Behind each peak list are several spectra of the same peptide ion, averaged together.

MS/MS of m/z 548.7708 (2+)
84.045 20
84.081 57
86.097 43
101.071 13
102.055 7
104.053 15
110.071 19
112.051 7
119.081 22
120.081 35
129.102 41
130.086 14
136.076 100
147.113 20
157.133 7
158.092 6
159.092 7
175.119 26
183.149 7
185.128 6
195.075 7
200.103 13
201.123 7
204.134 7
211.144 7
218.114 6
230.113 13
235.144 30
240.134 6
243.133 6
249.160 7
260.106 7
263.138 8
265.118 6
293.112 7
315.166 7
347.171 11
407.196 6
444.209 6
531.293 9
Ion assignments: y1 (147.11), y2 (204.13), b2 (263.14), y1-H2O (129.10), y1-NH3 (130.09), y3-H2O (315.17), y4-NH3 (444.21), a2 (235.14), imm. E-H2O (84.05), imm. K-NH3 (84.08), imm. L/I (86.10), imm. Q (101.07), imm. E (102.06), imm. M (104.05), imm. Y (136.08)
Match: VYELMQEGK (0.90)
Modifications: none
Formula: C48H77N11O16S
Matched intensity: 60%
Source protein: Cytochrome c-type biogenesis protein CcmH (ccmH, P0ABM9)
Location: 66-74

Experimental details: Taxon: Escherichia coli. Which fragmentation method? HCD.